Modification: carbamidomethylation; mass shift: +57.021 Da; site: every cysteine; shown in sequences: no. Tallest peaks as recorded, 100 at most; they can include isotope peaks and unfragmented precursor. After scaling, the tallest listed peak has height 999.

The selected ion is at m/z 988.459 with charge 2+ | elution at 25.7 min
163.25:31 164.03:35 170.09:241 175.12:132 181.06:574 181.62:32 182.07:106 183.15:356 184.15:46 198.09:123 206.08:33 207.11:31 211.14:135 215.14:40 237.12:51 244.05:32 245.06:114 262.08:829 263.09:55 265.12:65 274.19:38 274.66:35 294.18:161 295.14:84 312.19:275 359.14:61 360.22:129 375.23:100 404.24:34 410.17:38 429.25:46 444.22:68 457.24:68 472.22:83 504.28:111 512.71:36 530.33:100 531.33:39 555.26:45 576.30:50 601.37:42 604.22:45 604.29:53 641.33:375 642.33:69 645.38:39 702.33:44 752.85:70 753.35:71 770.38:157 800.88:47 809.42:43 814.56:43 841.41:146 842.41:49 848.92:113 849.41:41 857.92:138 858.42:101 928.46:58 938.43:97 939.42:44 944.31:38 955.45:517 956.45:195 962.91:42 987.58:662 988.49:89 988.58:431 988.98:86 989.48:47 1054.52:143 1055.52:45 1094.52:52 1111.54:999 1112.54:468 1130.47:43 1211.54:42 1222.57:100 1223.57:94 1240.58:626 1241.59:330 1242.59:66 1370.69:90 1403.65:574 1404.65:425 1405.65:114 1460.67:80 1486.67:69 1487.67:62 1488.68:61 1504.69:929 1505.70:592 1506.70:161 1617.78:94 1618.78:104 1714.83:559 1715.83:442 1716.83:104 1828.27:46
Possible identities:
1) NM(ox)PITYEGVNAEHETVR, 99%
Mods: oxidation on M2
Elemental formula: C83H130N24O30S
Calculated mass: 1974.9105 Da
Bond coverage: 15 of 16
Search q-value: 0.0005
Source protein: Aminomethyltransferase (gcvT, A5FGS9)
Peptide ends: one end was not made by the enzyme
Order not fixed by the main ion series: N1-M2
Peak annotations:
- 175.12: y1
- 183.15: int(PI-CO)
- 184.15: int(PI-CO) M+1
- 198.09: b2-CH4SO
- 211.14: int(PI)
- 215.14: int(IT)
- 237.12: int(TY-CO)
- 245.06: b2-NH3
- 262.08: b2
- 263.09: b2 M+1
- 265.12: int(TY)
- 274.19: y2
- 294.18: int(PIT-H2O)
- 295.14: b3-CH4SO
- 312.19: int(PIT)
- 359.14: b3
- 375.23: y3
- 444.22: a4
- 472.22: b4
- 504.28: y4
- 555.26: b5-H2O
- 604.29: int(PITYE)
- 641.33: y5
- 642.33: y5 M+1
- 702.33: y12(2+)
- 752.85: y13(2+)
- 753.35: y6-NH3
- 770.38: y6
- 800.88: y14-NH3(2+)
- 841.41: y7
- 842.41: y7 M+1
- 848.92: y15-H2O(2+)
- 849.41: y15-H2O(2+) M+1
- 857.92: y15(2+)
- 858.42: y15(2+) M+1
- 938.43: y8-NH3
- 955.45: y8
- 956.45: precursor-CH4SO(2+)
- 1054.52: y9
- 1055.52: y9 M+1
- 1094.52: y10-NH3
- 1111.54: y10
- 1112.54: y10 M+1
- 1222.57: y11-H2O
- 1223.57: y11-H2O M+1
- 1240.58: y11
- 1241.59: y11 M+1
- 1242.59: y11 M+2
- 1403.65: y12
- 1404.65: y12 M+1
- 1405.65: y12 M+2
- 1504.69: y13
- 1505.70: y13 M+1
- 1506.70: y13 M+2
- 1617.78: y14
- 1618.78: y14 M+1
- 1714.83: y15
- 1715.83: y15 M+1
- 1716.83: y15 M+2

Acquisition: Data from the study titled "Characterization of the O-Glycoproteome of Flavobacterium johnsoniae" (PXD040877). In terms of species, the sample is from Flavobacterium johnsoniae UW101. Recorded for this sample: strain: UW101; material: soluble fraction; extract: SDS-PAGE gel bands, trypsin digest. Enzyme: trypsin. Spectra were acquired on Orbitrap Fusion Lumos.